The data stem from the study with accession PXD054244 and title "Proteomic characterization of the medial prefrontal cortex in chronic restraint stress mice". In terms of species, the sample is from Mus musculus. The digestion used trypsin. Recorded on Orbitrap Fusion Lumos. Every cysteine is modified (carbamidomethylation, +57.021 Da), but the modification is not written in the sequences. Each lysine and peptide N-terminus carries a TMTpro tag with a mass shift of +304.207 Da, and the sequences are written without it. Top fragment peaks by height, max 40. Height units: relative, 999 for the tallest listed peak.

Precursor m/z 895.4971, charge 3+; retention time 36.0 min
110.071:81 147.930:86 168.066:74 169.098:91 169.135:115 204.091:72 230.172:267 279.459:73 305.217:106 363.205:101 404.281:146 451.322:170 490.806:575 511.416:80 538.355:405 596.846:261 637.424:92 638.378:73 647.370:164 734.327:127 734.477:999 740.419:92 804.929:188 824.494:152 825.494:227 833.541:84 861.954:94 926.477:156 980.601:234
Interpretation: KQDPDTWENEVPVSK
Probability: 99%
Lower-ranked matches: none found
Mods: only the fixed ones
Elemental formula: C101[13C]21H193N23[15N]6O37
Calculated monoisotopic mass: 2683.4639 Da
Matched intensity: 67%
From protein: Ubiquitin carboxyl-terminal hydrolase 13 (Usp13, Q5BKP2)
Location: 174-188
Order not shown by the fragments: K1-D3, P4-D5
Fragment assignments: {"305.217": "cleaved tag", "451.322": "y1", "490.806": "b3(2+)", "538.355": "y2", "596.846": "b5(2+)", "637.424": "y3", "647.370": "b6(2+)", "734.477": "y4", "740.419": "b7(2+)", "804.929": "b8(2+)", "833.541": "y5", "861.954": "b9(2+)", "926.477": "b10(2+)", "980.601": "b3"}